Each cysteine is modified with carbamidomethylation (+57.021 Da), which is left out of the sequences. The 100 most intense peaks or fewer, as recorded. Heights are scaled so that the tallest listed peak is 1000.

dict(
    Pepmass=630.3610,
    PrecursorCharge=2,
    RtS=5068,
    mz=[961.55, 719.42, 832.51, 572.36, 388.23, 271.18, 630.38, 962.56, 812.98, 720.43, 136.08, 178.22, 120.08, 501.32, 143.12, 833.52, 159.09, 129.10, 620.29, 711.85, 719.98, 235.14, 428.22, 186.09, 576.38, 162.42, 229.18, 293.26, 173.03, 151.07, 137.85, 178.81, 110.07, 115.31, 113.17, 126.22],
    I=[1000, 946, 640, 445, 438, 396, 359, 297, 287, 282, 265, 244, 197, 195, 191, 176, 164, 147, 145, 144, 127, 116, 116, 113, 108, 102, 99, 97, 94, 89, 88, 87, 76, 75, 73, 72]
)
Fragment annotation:
y(4)+ 388.23
y(5)+ 501.32
y(6)+ 572.36
y(7)+ 719.42
y(8)+ 832.51
y(9)+ 961.55
b(3)+ 186.09
b(5)+ 428.22
imm. F 120.08
y(7)+ M+1 720.43
y(8)+ M+1 833.52
y(9)+ M+1 962.56
Suggested sequence: AGGIELFAIGVGR
Confidence: 0.99
Could also be: none
Modified residues: none; Molecular formula: C57H94N16O16; Bonds covered: 7 of 12; Measured neutral mass: 1258.707 Da; Residues the ladder does not order: A1-G3, G10-R13

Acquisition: Cleavage enzyme: trypsin. How were the spectra acquired? On Orbitrap Fusion Lumos, using HCD.